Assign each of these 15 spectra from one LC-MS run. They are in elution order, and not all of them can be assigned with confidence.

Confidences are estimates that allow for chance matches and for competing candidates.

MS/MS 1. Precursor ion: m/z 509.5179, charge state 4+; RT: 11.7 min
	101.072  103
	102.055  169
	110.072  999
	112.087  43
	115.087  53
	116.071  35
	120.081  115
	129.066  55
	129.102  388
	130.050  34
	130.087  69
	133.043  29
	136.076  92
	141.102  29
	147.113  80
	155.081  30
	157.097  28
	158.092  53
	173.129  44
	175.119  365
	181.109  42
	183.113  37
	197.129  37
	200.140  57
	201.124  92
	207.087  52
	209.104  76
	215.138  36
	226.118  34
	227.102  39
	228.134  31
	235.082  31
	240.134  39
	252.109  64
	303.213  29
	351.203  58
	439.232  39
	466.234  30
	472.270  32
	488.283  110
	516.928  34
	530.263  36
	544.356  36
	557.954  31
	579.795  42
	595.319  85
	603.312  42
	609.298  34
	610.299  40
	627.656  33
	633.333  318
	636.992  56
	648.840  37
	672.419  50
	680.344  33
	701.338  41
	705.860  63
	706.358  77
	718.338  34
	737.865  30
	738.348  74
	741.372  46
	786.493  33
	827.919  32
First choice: HNLLRNEVQGRDDALER, firm
Elemental formula: C83H139N31O29
Error: +3.4 ppm
Measured neutral mass: 2034.042 Da
Order not shown by the fragments: L3-R5, N6-E7, G10-R11, A14-E16
Labelled peaks:
- 101.072: imm. Q
- 102.055: imm. E
- 110.072: imm. H
- 112.087: imm. R-NH3
- 158.092: y1-NH3
- 175.119: y1
- 200.140: int(NL-CO)
- 228.134: int(NL)
- 235.082: b2-NH3
- 252.109: b2
- 439.232: b7 2+
- 466.234: y8 2+
- 488.283: y4
- 530.263: y9 2+
- 579.795: y10 2+
- 595.319: y15 3+
- 603.312: y5
- 633.333: y16 3+
- 701.338: y12 2+
- 718.338: y6

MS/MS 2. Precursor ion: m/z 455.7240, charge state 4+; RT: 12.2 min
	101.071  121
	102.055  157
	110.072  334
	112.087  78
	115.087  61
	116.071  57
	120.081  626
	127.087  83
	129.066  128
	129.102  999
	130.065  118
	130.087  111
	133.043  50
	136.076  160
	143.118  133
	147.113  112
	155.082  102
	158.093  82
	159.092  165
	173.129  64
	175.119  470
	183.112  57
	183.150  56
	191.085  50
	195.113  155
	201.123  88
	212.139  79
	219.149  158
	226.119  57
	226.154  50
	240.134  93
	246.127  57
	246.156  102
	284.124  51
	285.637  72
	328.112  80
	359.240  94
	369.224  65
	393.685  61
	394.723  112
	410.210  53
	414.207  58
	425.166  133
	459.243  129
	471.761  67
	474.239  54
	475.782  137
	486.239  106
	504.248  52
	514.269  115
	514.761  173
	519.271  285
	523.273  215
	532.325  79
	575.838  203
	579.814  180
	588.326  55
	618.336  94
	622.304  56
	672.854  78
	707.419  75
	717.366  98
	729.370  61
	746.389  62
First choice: M(ox)AEQWLQEKEAERR, good
Elemental formula: C76H122N24O26S
Error: -0.8 ppm
Measured neutral mass: 1818.867 Da
Order not shown by the fragments: M1-Q4, K9-R13
Labelled peaks:
- 101.071: imm. Q
- 102.055: imm. E
- 112.087: imm. R-NH3
- 155.082: b2-CH4SO
- 158.093: y1-NH3
- 159.092: imm. W
- 175.119: y1
- 191.085: a2
- 284.124: b3-CH4SO
- 394.723: y6 2+
- 459.243: y7 2+
- 514.269: y4-NH3
- 514.761: y8-NH3 2+
- 523.273: y8 2+
- 579.814: y9 2+
- 672.854: y10 2+

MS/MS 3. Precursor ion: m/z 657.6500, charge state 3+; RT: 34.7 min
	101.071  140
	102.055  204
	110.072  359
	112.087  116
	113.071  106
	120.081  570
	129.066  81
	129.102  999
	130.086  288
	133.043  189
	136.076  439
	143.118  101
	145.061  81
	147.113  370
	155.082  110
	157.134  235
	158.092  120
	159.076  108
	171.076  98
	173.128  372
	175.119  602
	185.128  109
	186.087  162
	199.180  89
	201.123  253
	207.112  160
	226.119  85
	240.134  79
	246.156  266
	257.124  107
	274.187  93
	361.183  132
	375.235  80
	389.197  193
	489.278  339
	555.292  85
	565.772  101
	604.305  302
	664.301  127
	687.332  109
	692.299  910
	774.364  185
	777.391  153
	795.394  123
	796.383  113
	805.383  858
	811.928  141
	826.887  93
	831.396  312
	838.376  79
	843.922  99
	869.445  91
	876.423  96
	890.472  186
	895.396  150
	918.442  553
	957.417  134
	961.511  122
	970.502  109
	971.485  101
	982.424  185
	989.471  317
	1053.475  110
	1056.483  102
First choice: FSRDGEILASGSM(ox)DNTVR, good
Elemental formula: C80H131N25O31S
Error: +6.0 ppm
Measured neutral mass: 1969.928 Da
Order not shown by the fragments: F1-E6, L8-A9, S12-M13
Labelled peaks:
- 102.055: imm. E
- 112.087: imm. R-NH3
- 120.081: imm. F
- 158.092: y1-NH3
- 175.119: y1
- 207.112: a2
- 274.187: y2
- 375.235: y3
- 489.278: y4
- 604.305: y5
- 664.301: a6
- 692.299: b6
- 777.391: a7
- 805.383: b7
- 831.396: y8-CH4SO
- 838.376: y7
- 895.396: y8
- 971.485: b9-H2O
- 982.424: y9
- 989.471: y10-CH4SO

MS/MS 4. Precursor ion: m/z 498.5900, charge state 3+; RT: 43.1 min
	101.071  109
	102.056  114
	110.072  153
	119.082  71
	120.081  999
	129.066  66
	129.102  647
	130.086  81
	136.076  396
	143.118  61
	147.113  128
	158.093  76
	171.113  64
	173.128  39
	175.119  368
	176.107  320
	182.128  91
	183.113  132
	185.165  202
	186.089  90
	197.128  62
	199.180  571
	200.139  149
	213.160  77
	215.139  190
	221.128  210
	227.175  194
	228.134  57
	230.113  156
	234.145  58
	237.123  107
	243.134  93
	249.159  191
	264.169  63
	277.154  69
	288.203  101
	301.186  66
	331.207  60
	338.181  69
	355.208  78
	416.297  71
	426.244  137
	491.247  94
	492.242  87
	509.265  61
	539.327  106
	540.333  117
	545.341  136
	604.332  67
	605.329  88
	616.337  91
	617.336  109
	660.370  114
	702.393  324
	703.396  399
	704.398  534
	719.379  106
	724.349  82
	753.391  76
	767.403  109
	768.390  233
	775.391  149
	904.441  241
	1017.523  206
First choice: FTQ(deam)VLEDDEKIR, tentative / FTQVLEDDEKIR picked at isotope +1, tentative
Measured neutral mass: 1492.748 Da
Labelled peaks, assuming the first:
- 102.056: imm. E
- 120.081: imm. F
- 158.093: y1-NH3
- 175.119: y1
- 200.139: y3-NH3 2+
- 221.128: a2
- 264.169: y4-H2O 2+
- 288.203: y2
- 416.297: y3
- 509.265: y8 2+
- 545.341: y4
- 660.370: y5
- 775.391: y6
- 904.441: y7
- 1017.523: y8

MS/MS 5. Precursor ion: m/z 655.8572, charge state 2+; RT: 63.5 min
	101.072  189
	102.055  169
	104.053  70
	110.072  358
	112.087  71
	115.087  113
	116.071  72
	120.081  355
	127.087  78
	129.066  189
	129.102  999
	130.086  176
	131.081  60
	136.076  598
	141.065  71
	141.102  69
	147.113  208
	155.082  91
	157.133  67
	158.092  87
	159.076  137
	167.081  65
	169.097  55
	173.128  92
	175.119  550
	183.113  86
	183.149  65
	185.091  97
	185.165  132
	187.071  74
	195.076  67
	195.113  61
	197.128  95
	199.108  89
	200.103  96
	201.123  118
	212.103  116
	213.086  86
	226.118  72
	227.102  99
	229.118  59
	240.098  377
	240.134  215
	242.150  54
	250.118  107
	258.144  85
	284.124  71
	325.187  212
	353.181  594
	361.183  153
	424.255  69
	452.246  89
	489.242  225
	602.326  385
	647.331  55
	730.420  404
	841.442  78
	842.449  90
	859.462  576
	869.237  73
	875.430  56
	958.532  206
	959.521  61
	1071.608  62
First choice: (pyro)-QQLVEKLQGER, firm
Elemental formula: C56H95N17O19
Error: +0.6 ppm
Measured neutral mass: 1309.700 Da
Order not shown by the fragments: Q1-Q2, G9-E10
Labelled peaks:
- 101.072: imm. Q
- 102.055: imm. E
- 112.087: imm. R-NH3
- 158.092: y1-NH3
- 175.119: y1
- 212.103: a2
- 240.098: b2
- 325.187: a3
- 353.181: b3
- 361.183: y3
- 424.255: a4
- 452.246: b4
- 489.242: y4
- 602.326: y5
- 730.420: y6
- 859.462: y7
- 958.532: y8
- 1071.608: y9

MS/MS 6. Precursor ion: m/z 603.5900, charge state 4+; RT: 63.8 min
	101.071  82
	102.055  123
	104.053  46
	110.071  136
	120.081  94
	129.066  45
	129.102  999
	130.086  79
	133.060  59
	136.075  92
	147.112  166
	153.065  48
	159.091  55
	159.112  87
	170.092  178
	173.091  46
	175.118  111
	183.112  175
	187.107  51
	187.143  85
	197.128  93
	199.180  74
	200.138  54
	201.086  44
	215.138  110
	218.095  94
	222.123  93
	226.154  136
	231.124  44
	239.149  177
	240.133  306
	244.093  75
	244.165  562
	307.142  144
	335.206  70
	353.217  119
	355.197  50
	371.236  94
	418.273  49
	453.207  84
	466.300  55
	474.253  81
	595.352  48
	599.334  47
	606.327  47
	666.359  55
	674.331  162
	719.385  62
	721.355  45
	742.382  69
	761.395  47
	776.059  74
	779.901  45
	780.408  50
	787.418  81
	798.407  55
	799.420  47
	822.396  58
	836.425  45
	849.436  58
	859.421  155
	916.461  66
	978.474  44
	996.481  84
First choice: QKLLEKIEEKQKELAETEPK, good
Elemental formula: C106H183N27O36
Error: -0.4 ppm
Measured neutral mass: 2410.331 Da
Order not shown by the fragments: Q1-I7, E8-K12, A15-E16
Labelled peaks:
- 101.071: a1
- 102.055: imm. E
- 120.081: b2-H2O 2+
- 129.102: y1-H2O
- 130.086: y1-NH3
- 147.112: y1
- 187.107: y3 2+
- 226.154: y2-H2O
- 239.149: b2-H2O
- 240.133: b2-NH3
- 244.165: y2
- 353.217: b3-NH3
- 355.197: y3-H2O
- 418.273: b7-H2O 2+
- 466.300: b4-NH3
- 474.253: y4
- 599.334: parent-NH3 4+
- 674.331: y6
- 779.901: y13 2+
- 780.408: y13 2+ iso1
- 787.418: y7
- 916.461: y8

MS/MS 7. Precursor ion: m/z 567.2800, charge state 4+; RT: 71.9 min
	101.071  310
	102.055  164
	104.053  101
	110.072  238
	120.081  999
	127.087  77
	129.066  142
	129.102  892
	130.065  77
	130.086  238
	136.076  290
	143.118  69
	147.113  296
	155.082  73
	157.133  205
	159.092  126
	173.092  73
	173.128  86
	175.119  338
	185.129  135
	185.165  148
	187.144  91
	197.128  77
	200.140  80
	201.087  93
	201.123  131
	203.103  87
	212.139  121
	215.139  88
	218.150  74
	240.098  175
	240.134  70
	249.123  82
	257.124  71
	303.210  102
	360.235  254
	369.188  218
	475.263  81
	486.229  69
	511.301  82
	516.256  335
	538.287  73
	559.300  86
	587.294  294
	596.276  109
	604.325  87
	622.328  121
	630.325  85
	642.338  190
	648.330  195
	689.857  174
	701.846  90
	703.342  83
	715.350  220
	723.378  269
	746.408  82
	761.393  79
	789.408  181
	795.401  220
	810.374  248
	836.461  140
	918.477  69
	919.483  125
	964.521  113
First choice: RPDFAQQQAMQ(deam)QLTFDGKR, fair / RPDFAQQQ(deam)AMQQLTFDGKR, speculative / RPDFAQQ(deam)QAMQQLTFDGKR, speculative / RPDFAQQQAMQQ(deam)LTFDGKR, speculative
Measured neutral mass: 2265.091 Da
Labelled peaks, assuming the first:
- 101.071: imm. Q
- 104.053: imm. M
- 120.081: imm. F
- 159.092: y4 3+
- 175.119: y1
- 303.210: y2
- 360.235: y3
- 369.188: b3
- 475.263: y4
- 516.256: b4
- 538.287: y9-H2O 2+
- 559.300: a5
- 587.294: b5
- 604.325: y5-H2O
- 622.328: y5
- 648.330: y11 2+
- 703.342: y12-H2O 2+
- 715.350: b6
- 723.378: y6
- 836.461: y7
- 964.521: y8

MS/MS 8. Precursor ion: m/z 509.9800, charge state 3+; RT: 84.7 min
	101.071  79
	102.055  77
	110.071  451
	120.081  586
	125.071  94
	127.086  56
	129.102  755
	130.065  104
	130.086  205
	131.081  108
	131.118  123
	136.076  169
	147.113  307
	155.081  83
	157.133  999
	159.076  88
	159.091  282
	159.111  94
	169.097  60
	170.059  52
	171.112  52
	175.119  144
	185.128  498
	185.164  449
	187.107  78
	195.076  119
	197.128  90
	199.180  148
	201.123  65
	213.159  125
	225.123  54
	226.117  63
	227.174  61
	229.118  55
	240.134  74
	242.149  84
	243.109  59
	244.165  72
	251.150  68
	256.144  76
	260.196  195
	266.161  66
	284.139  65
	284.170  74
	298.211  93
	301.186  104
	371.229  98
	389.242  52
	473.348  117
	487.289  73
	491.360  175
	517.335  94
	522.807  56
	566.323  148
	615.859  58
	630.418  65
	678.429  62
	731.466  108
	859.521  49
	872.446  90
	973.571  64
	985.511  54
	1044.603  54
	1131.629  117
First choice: ALLVSANQTLKELK, good
Elemental formula: C68H122N18O21
Error: +9.8 ppm
Measured neutral mass: 1526.918 Da
Order not shown by the fragments: A1-L2
Labelled peaks:
- 101.071: imm. Q
- 102.055: imm. E
- 129.102: y1-H2O
- 130.086: y1-NH3
- 147.113: y1
- 157.133: a2
- 185.128: b2
- 260.196: y2
- 298.211: b3
- 371.229: y3-H2O
- 389.242: y3
- 487.289: y8 2+
- 517.335: y4
- 522.807: y9 2+
- 566.323: y10 2+
- 615.859: y11 2+
- 630.418: y5
- 731.466: y6
- 859.521: y7
- 973.571: y8
- 1044.603: y9
- 1131.629: y10

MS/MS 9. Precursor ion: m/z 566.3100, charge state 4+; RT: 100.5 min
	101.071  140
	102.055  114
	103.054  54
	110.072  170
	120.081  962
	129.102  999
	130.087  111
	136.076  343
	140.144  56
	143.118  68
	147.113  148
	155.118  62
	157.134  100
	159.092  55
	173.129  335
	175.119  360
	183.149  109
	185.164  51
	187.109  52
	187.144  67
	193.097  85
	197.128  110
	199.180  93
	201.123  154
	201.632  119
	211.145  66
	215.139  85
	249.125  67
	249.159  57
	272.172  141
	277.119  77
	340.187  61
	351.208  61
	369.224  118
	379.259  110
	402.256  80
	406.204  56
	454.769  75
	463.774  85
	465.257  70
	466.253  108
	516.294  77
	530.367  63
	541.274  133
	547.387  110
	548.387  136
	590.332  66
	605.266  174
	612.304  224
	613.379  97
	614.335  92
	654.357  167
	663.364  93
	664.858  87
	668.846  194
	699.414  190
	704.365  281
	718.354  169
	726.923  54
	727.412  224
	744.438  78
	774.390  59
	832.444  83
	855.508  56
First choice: GRELTGLKALYETELADARR, good
Elemental formula: C97H164N30O32
Error: -0.8 ppm
Measured neutral mass: 2261.211 Da
Order not shown by the fragments: G1-L7, Y11-E12, T13-E14, L15-D17, A18-R19
Labelled peaks:
- 102.055: imm. E
- 136.076: imm. Y
- 175.119: y1
- 201.632: y3 2+
- 351.208: y6 2+
- 402.256: y3
- 454.769: b9-H2O 2+
- 463.774: b9 2+
- 466.253: y8 2+
- 612.304: y10 2+
- 668.846: y11 2+
- 699.414: a7
- 704.365: y12 2+
- 727.412: b7
- 855.508: b8

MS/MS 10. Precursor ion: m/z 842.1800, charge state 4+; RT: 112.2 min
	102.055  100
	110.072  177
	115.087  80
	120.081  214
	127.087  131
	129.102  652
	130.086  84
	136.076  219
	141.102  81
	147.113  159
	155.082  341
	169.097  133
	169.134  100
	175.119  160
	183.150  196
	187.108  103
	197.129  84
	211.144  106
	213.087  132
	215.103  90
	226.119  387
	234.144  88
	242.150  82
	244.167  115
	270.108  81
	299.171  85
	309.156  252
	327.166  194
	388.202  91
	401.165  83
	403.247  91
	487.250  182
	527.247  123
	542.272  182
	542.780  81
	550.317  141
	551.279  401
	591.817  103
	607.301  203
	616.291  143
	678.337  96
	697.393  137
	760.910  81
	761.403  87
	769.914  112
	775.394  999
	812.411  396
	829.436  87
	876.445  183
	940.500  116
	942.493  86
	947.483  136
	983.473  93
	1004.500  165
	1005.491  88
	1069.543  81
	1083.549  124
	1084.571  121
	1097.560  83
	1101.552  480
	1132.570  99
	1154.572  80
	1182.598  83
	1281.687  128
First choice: RFVFFDKELVKEPLSN(deam)DGAAPGATPASGSAASK, firm
Elemental formula: C150H233N39O49
Error: -0.9 ppm
Measured neutral mass: 3364.691 Da
Order not shown by the fragments: R1-V3, K11-E12, P13-A19, S27-A31
Labelled peaks:
- 102.055: imm. E
- 120.081: imm. F
- 127.087: int(PG-CO)
- 129.102: y1-H2O
- 130.086: y1-NH3
- 141.102: int(AP-CO)
- 147.113: y1
- 155.082: int(PG)
- 169.097: int(AP)
- 183.150: int(PL-CO)
- 211.144: int(PL)
- 226.119: int(APG)
- 234.144: y2
- 327.166: int(PGAT)
- 388.202: y9 2+
- 403.247: b3
- 542.272: y13-H2O 2+
- 550.317: b4
- 551.279: y13 2+
- 591.817: b9 2+
- 607.301: y7
- 678.337: y8
- 697.393: b5
- 760.910: b12-H2O 2+
- 761.403: b12-NH3 2+
- 769.914: b12 2+
- 775.394: y9
- 812.411: b6
- 876.445: y10
- 940.500: b7
- 947.483: y11
- 1004.500: y12
- 1069.543: b8
- 1083.549: y13-H2O
- 1097.560: b19 2+
- 1101.552: y13
- 1154.572: y14-H2O
- 1281.687: b10

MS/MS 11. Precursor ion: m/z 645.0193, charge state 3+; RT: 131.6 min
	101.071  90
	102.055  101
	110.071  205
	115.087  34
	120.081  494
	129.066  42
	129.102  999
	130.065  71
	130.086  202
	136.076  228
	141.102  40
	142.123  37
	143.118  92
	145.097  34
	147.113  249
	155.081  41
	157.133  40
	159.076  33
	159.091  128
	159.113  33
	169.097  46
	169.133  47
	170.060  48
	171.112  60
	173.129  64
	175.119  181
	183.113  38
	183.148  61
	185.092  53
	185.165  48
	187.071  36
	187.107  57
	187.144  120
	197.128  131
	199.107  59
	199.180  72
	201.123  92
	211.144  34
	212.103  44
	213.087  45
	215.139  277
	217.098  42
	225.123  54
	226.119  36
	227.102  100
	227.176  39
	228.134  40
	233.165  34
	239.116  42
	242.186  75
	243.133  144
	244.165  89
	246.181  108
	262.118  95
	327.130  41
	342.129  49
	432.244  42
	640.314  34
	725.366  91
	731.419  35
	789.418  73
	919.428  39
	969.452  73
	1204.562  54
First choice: ELLKGLDSFLNRDGEVK, good
Elemental formula: C85H141N23O28
Error: +2.3 ppm
Measured neutral mass: 1932.036 Da
Order not shown by the fragments: E1-L2, G5-L6, D7-D13, G14-E15
Labelled peaks:
- 102.055: a1
- 120.081: imm. F
- 129.102: y1-H2O
- 130.086: y1-NH3
- 147.113: y1
- 215.139: a2
- 225.123: b2-H2O
- 243.133: b2
- 246.181: y2
- 432.244: y4
- 640.314: y11 2+
- 725.366: y13 2+
- 789.418: y14 2+

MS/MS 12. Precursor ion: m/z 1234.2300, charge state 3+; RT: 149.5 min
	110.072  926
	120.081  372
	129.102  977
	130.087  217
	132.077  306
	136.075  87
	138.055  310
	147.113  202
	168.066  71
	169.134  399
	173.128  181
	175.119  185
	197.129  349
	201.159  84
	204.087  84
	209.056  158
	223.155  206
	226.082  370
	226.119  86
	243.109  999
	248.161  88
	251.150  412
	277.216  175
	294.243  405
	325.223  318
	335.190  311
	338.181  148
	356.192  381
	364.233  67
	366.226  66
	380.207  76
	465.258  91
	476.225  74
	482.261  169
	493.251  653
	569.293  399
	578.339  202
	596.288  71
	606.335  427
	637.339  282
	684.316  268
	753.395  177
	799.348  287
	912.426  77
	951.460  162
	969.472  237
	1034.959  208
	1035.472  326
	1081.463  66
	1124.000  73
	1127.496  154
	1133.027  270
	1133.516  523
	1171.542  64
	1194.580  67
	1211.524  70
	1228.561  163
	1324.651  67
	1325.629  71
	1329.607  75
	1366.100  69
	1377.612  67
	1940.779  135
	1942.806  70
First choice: NQIHLFSEPQFQGHSQSFEETTSQIDDSFSTK picked at isotope +1, fair / NQIHLFSEPQFQGHSQ(deam)SFEETTSQIDDSFSTK, speculative / NQIHLFSEPQFQ(deam)GHSQSFEETTSQIDDSFSTK, speculative
Measured neutral mass: 3699.668 Da (M+1 peak)
Labelled peaks, assuming the first:
- 110.072: imm. H
- 120.081: imm. F
- 129.102: y1-H2O
- 130.087: y1-NH3
- 147.113: y1
- 223.155: int(IH-CO)
- 226.082: b2-NH3
- 226.119: int(PQ)
- 243.109: b2
- 248.161: y2
- 251.150: int(IH)
- 335.190: y3
- 338.181: b3-H2O
- 356.192: b3
- 364.233: int(IHL)
- 465.258: a4
- 476.225: b4-NH3
- 482.261: y4
- 493.251: b4
- 569.293: y5
- 578.339: a5
- 606.335: b5
- 684.316: y6
- 753.395: b6
- 799.348: y7
- 912.426: y8
- 951.460: b8-H2O
- 969.472: b8
- 1194.580: b10
- 1211.524: y11-NH3
- 1228.561: y11
- 1324.651: b11-NH3
- 1329.607: y12
- 1366.100: y24 2+

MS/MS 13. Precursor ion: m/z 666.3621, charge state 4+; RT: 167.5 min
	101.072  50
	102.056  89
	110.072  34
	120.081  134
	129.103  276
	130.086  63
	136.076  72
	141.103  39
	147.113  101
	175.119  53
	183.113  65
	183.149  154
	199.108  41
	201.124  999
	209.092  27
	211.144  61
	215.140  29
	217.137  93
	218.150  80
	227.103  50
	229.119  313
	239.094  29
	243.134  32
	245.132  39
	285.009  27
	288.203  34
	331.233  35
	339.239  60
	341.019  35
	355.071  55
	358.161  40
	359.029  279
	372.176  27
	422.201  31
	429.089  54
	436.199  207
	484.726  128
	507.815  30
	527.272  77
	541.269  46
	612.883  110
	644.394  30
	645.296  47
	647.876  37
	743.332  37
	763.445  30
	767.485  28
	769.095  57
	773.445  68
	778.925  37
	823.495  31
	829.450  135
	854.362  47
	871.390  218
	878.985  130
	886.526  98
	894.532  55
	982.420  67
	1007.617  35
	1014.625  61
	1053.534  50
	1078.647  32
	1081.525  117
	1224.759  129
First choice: DLEPESDRSAQPLPLKIEELALAK, good
Elemental formula: C117H196N30O40
Error: -1.2 ppm
Measured neutral mass: 2661.419 Da
Order not shown by the fragments: D1-L2, P4-L13, P14-L15, E19-A21
Labelled peaks:
- 101.072: imm. Q
- 102.056: imm. E
- 129.103: y1-H2O
- 130.086: y1-NH3
- 147.113: y1
- 201.124: a2
- 218.150: y2
- 229.119: b2
- 331.233: y3
- 339.239: int(PLK)
- 358.161: b3
- 372.176: int(IEE)
- 507.815: y9 2+
- 612.883: y11 2+
- 644.394: y6
- 769.095: y21 3+
- 773.445: y7
- 886.526: y8
- 1014.625: y9
- 1224.759: y11

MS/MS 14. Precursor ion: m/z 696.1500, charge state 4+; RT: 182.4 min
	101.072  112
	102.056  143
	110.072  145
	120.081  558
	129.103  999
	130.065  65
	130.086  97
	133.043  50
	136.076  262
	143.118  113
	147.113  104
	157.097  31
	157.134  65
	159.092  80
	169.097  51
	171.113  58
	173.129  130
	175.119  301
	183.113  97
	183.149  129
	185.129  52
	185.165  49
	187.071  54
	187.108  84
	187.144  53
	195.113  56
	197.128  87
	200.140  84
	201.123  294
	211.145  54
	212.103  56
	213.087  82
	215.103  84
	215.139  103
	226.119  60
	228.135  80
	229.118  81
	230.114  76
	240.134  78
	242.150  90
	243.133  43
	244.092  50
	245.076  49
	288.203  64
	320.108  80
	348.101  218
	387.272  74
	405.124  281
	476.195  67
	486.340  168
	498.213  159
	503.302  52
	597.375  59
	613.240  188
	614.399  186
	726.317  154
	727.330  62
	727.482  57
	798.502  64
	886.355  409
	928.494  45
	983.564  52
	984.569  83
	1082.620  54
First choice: KTQLTLIKQEIEKEEENLQVVLR, good
Elemental formula: C122H213N33O40
Error: +2.2 ppm
Measured neutral mass: 2780.571 Da
Order not shown by the fragments: K1-I7, Q9-N17
Labelled peaks:
- 101.072: imm. Q
- 102.056: imm. E
- 175.119: y1
- 288.203: y2
- 387.272: y3
- 486.340: y4
- 597.375: y5-NH3
- 614.399: y5
- 727.482: y6
- 798.502: b7
- 928.494: y15 2+

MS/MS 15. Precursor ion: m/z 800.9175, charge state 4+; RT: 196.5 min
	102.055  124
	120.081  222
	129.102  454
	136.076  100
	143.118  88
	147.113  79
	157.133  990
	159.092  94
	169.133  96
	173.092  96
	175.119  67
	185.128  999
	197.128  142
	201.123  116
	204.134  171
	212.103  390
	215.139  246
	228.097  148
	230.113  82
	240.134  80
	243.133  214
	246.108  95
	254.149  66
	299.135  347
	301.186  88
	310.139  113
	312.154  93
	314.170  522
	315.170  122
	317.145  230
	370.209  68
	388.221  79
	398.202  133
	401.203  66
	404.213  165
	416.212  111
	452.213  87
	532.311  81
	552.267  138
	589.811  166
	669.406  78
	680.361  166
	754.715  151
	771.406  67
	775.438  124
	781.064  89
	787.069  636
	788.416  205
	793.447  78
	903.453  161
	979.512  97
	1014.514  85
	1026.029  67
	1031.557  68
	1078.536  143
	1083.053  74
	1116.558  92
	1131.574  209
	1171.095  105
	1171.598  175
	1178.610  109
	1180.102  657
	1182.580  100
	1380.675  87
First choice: ALELSGTAVPPDLEKLWSDFKDQQKAEGK, firm
Elemental formula: C143H226N36O47
Error: +0.2 ppm
Measured neutral mass: 3199.641 Da
Order not shown by the fragments: A1-L2, L4-V9, D12-W17, S18-D19, F20-K21, D22-Q24, A26-E27
Labelled peaks:
- 102.055: imm. E
- 120.081: imm. F
- 129.102: y1-H2O
- 147.113: y1
- 157.133: a2
- 159.092: imm. W
- 169.133: int(VP-CO)
- 173.092: int(TA)
- 185.128: b2
- 197.128: int(VP)
- 201.123: int(LS)
- 204.134: y2
- 212.103: int(GTA-H2O)
- 215.139: int(LE-CO)
- 228.097: int(SGT-H2O)
- 230.113: int(GTA)
- 243.133: int(LE)
- 246.108: int(SGT)
- 310.139: int(PPD)
- 314.170: b3
- 315.170: y3-H2O
- 317.145: int(SGTA)
- 404.213: y4
- 532.311: y5
- 552.267: int(PPDLE)
- 589.811: y10 2+
- 680.361: int(PPDLEK)
- 754.715: y19 3+
- 771.406: y7-NH3
- 787.069: y20 3+
- 903.453: y8
- 1014.514: y9-NH3
- 1083.053: y18 2+
- 1131.574: y19 2+
- 1171.095: y20-H2O 2+
- 1171.598: y20-H2O 2+ iso1
- 1178.610: y10
- 1180.102: y20 2+
- 1380.675: y12

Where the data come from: Source organism: Homo sapiens. The sample: material: peripheral blood mononuclear cells; treatment: inflammatory stimulation plus dexamethasone; extract: nuclear proteins; method: Q Exactive LC-MS/MS. Proteins were digested with trypsin. Fragmentation type: HCD.